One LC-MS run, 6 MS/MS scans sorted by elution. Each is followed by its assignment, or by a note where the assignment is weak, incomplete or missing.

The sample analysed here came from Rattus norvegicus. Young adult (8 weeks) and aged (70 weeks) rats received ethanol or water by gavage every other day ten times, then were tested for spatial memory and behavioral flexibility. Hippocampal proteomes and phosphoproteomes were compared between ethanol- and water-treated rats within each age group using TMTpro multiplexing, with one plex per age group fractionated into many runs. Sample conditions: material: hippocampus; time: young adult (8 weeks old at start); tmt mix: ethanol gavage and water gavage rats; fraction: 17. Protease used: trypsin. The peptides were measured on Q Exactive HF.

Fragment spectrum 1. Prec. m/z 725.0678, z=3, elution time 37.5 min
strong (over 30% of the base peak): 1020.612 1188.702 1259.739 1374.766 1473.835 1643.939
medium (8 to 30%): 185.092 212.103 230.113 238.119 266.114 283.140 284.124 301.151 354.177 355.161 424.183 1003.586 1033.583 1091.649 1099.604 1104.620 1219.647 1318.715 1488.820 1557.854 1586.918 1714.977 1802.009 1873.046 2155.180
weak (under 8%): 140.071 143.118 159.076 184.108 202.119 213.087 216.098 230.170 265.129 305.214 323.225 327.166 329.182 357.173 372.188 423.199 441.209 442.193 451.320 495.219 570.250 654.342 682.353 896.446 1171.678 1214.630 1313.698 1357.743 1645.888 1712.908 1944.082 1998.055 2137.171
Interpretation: QTAASAGLVDAPAPSAASRK(+304.21) - 99%
Elemental formula: C86[13C]7H158N26[15N]2O31 | Share of listed intensity explained: 74% | Protein: Synapsin-2 (Syn2, Q63537) | Stretches of unproven order: Q1-T2, P14-R19
Assignments:
  159.076 internal AS
  185.092 internal PS
  202.119 a2+
  212.103 b2-H2O+
  213.087 b2-NH3+
  216.098 internal SAG
  230.113 b2+
  283.140 b3-H2O+
  284.124 b3-NH3+
  301.151 b3+
  305.214 whole tag
  327.166 internal APSA
  329.182 internal SAGL
  354.177 b4-H2O+
  355.161 b4-NH3+
  372.188 b4+
  441.209 b5-H2O+
  442.193 b5-NH3+
  451.320 y1+
  570.250 b7-NH3+
  682.353 b8-H2O+
  896.446 b10-H2O+
  1003.586 y7-NH3+
  1020.612 y7+
  1091.649 y8+
  1171.678 y9-NH3+
  1188.702 y9+
  1259.739 y10+
  1357.743 y11-NH3+
  1374.766 y11+
  1473.835 y12+
  1586.918 y13+
  1643.939 y14+
  1714.977 y15+
  1802.009 y16+
  1873.046 y17+
  1944.082 y18+

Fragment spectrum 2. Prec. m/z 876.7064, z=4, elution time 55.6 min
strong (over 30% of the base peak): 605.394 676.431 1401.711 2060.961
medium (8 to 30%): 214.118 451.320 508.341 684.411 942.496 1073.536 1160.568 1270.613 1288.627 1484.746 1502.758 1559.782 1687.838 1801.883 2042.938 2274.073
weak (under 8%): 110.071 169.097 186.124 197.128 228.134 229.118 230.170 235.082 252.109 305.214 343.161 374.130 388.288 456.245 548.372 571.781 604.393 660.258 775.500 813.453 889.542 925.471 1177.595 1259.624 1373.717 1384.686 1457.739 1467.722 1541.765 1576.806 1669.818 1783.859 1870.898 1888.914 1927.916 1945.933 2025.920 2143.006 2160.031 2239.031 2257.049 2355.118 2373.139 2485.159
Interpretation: NHK(+304.21)EEMSQLTGQNSGDVNVEINVAPGK(+304.21) - 99%
Elemental formula: C135[13C]14H245N39[15N]4O51S | Share of listed intensity explained: 91% | Protein: Keratin, type I cytoskeletal 9 (KRT9, P35527) | Stretches of unproven order: N1-H2, E20-I21
Assignments:
  110.071 imm. H
  169.097 internal AP
  186.124 internal VN-CO
  214.118 internal VN
  228.134 internal IN
  229.118 internal VE
  235.082 b2-NH3+
  252.109 b2+
  305.214 whole tag
  343.161 internal NVE
  374.130 internal NSGD
  451.320 y1+
  456.245 internal NVEI
  508.341 y2+
  571.781 b7-H2O++
  605.394 y3+
  676.431 y4+
  684.411 b3+
  775.500 y5+
  813.453 b4+
  889.542 y6+
  925.471 b5-NH3+
  942.496 b5+
  1073.536 b6+
  1160.568 b7+
  1270.613 b8-H2O+
  1288.627 b8+
  1373.717 a9+
  1384.686 b9-NH3+
  1401.711 b9+
  1484.746 b10-H2O+
  1502.758 b10+
  1541.765 b11-H2O+
  1559.782 b11+
  1669.818 b12-H2O+
  1687.838 b12+
  1783.859 b13-H2O+
  1801.883 b13+
  1870.898 b14-H2O+
  1888.914 b14+
  1927.916 b15-H2O+
  1945.933 b15+
  2042.938 b16-H2O+
  2060.961 b16+
  2143.006 b17-NH3+
  2160.031 b17+
  2257.049 b18-NH3+
  2274.073 b18+
  2355.118 b19-H2O+
  2373.139 b19+
  2485.159 b20-NH3+

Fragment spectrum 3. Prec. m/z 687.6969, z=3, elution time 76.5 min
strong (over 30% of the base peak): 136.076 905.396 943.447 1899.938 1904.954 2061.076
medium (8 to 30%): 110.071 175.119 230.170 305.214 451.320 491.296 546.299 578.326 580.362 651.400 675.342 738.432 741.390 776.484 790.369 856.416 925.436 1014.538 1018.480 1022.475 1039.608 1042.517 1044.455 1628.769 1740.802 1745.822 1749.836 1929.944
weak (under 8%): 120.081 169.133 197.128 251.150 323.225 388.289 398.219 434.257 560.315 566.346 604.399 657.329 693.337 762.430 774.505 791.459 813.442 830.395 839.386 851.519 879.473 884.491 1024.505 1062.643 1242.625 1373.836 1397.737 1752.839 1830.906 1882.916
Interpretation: (+304.21)-ETEGWDILPENK(+304.21) with a sodium ion in place of a proton (+21.982 Da) (unlocalised) - 40% or something unlisted - 60%
Assignments:
  305.214 whole tag
  434.257 b1+
  451.320 y1+
  791.459 y4+
  1044.455 b6+
  1397.737 y9+
  2061.076 precursor+

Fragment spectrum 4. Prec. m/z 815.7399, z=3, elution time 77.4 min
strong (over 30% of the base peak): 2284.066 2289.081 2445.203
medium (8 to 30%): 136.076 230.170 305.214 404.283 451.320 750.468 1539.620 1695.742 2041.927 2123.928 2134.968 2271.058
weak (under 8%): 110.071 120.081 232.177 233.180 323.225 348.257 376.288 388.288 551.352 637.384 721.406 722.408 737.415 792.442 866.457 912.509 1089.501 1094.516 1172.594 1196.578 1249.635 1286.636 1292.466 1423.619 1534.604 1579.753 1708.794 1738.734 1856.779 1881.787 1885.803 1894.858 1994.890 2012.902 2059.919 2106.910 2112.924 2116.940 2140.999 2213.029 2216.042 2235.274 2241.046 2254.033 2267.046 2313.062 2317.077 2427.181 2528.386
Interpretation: no reliable match

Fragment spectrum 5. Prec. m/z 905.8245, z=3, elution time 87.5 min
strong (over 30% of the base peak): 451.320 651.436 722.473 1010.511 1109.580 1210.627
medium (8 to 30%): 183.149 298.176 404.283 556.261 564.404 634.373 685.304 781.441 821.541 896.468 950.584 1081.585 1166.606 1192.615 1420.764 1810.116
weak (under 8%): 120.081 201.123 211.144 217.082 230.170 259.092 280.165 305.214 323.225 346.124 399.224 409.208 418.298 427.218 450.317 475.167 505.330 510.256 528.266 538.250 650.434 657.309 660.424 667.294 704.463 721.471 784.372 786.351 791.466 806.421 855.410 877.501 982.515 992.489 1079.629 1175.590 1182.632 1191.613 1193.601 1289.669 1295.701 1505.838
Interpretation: (+304.21)-VTEFN(+0.98)NVTPLSEEEVASIK(+304.21) - 98%
Elemental formula: C108[13C]14H197N23[15N]4O41 | Share of listed intensity explained: 85% | Protein: Microtubule-associated protein 4 (Map4, Q5M7W5) | Stretches of unproven order: P9-L10, S11-E12
Assignments:
  120.081 imm. F
  183.149 internal PL-CO
  201.123 internal VT
  211.144 internal PL
  217.082 internal SE
  259.092 internal EE
  280.165 internal VTP-H2O
  298.176 internal VTP
  305.214 whole tag
  346.124 internal SEE
  399.224 internal TPLS
  404.283 b1+
  427.218 internal PLSE
  451.320 y1+
  475.167 internal SEEE
  505.330 b2+
  556.261 internal PLSEE
  564.404 y2+
  634.373 b3+
  651.436 y3+
  685.304 internal PLSEEE
  704.463 y4-H2O+
  722.473 y4+
  781.441 b4+
  821.541 y5+
  896.468 b5+
  950.584 y6+
  982.515 a6+
  1010.511 b6+
  1079.629 y7+
  1081.585 a7+
  1109.580 b7+
  1182.632 a8+
  1192.615 b8-H2O+
  1193.601 b8-NH3+
  1210.627 b8+
  1289.669 b9-H2O+
  1295.701 y9+
  1420.764 b10+
  1505.838 y11+

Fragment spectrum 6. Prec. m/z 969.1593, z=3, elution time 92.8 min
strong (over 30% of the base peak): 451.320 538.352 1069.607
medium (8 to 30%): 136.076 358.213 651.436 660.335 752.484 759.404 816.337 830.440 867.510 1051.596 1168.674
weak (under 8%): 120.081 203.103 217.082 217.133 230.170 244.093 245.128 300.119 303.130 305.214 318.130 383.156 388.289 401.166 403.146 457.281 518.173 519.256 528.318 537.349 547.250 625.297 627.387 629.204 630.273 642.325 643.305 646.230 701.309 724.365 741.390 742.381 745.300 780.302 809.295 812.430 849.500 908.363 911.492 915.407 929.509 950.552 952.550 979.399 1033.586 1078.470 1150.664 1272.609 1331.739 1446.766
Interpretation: TSNPFLVAVQDSEADYVTTDTLSK(+304.21) - 99%
Elemental formula: C121[13C]7H202N28[15N]2O46 | Share of listed intensity explained: 82% | Protein: Reticulon-4 (Rtn4, Q9JK11) | Stretches of unproven order: T1-N3, P4-F5, Q10-A14
Assignments:
  120.081 imm. F
  136.076 imm. Y
  203.103 internal TT
  217.082 internal SE
  217.133 internal PF-CO
  244.093 internal QD
  245.128 internal PF
  300.119 internal TTD-H2O
  303.130 b3+
  305.214 whole tag
  318.130 internal TTD
  358.213 internal PFL
  383.156 b4-NH3+
  403.146 internal DSEA
  451.320 y1+
  457.281 internal PFLV
  519.256 a5+
  528.318 internal PFLVA
  538.352 y2+
  547.250 b5+
  627.387 internal PFLVAV
  642.325 b6-H2O+
  643.305 b6-NH3+
  651.436 y3+
  660.335 b6+
  741.390 b7-H2O+
  742.381 b7-NH3+
  752.484 y4+
  759.404 b7+
  812.430 b8-H2O+
  830.440 b8+
  849.500 y5-H2O+
  867.510 y5+
  911.492 b9-H2O+
  929.509 b9+
  950.552 y6-H2O+
  1051.596 y7-H2O+
  1069.607 y7+
  1150.664 y8-H2O+
  1168.674 y8+
  1331.739 y9+
  1446.766 y10+